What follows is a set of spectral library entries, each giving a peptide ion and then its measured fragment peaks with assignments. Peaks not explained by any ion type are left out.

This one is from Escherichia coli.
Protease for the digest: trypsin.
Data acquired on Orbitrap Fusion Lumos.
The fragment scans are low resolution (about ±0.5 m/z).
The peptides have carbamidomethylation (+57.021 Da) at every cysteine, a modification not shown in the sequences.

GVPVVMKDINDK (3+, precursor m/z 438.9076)
129.10 = 100 <a(2) or y(1)-H2O>
147.12 = 13 <y(1)>
157.08 = 11 <b(2)>
226.18 = 6 <a(3)>
244.12 = 9 <y(2)-H2O>
262.16 = 12 <y(2)>
359.19 = 13 <y(3)-NH3>
376.18 = 13 <y(3)>
489.20 = 12 <y(4)>
604.26 = 20 <y(5)>
605.32 = 6 <y(5)+i>
732.33 = 9 <y(6)>
863.43 = 15 <y(7)>
962.48 = 7 <y(8)>
Posterior probability: 0.99

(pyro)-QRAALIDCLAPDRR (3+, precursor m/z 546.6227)
166.11 = 75 <y(2)(2+)>
175.08 = 100 <y(1)>
268.13 = 27 <b(2)>
272.15 = 29 <y(4)(2+)>
314.14 = 25 <y(2)-NH3>
331.28 = 32 <y(2)>
393.12 = 33 <b(4)-NH3>
410.23 = 25 <b(4)>
444.34 = 47 <y(7)(2+)>
523.24 = 53 <b(5)>
525.25 = 21 <y(4)-H2O>
558.46 = 19 <y(9)(2+)>
597.29 = 27 <y(5)-NH3 or b(11)(2+)>
751.37 = 72 <b(7)>
752.36 = 37 <b(7)+i>
Posterior probability: 0.99

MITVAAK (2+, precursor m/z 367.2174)
86.07 = 82 <imm. L/I>
129.13 = 49 <y(1)-H2O>
147.10 = 42 <y(1)>
200.12 = 9 <y(2)-H2O>
217.13 = 100 <a(2)>
218.16 = 51 <y(2)>
245.05 = 11 <b(2)>
289.19 = 58 <y(3)>
388.21 = 12 <y(4)>
489.25 = 18 <y(5)>
Posterior probability: 0.99

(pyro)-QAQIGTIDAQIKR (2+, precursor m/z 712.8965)
155.00 = 13 <a(2)>
158.11 = 11 <y(1)-NH3>
175.13 = 50 <y(1)>
183.09 = 25 <b(2)>
283.15 = 14 <a(3)>
286.15 = 12 <y(2)-NH3>
311.10 = 100 <b(3)>
396.30 = 18 <a(4)>
615.40 = 56 <y(5)>
730.29 = 33 <y(6)>
843.36 = 15 <y(7)>
944.59 = 12 <y(8)>
1001.51 = 64 <y(9)>
1002.53 = 27 <y(9)+i>
Posterior probability: 0.99

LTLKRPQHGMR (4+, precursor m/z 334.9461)
157.05 = 25 <y(1)-H2O>
158.12 = 29 <y(1)-NH3>
175.13 = 100 <y(1)>
187.15 = 62 <a(2)>
307.10 = 27 <b(5)(2+)>
363.18 = 56 <y(3)>
364.12 = 18 <y(3)+i>
500.24 = 17 <y(4)>
505.75 = 23 <y(8)(2+)>
725.31 = 37 <y(6)>
881.54 = 23 <y(7)>
Posterior probability: 0.99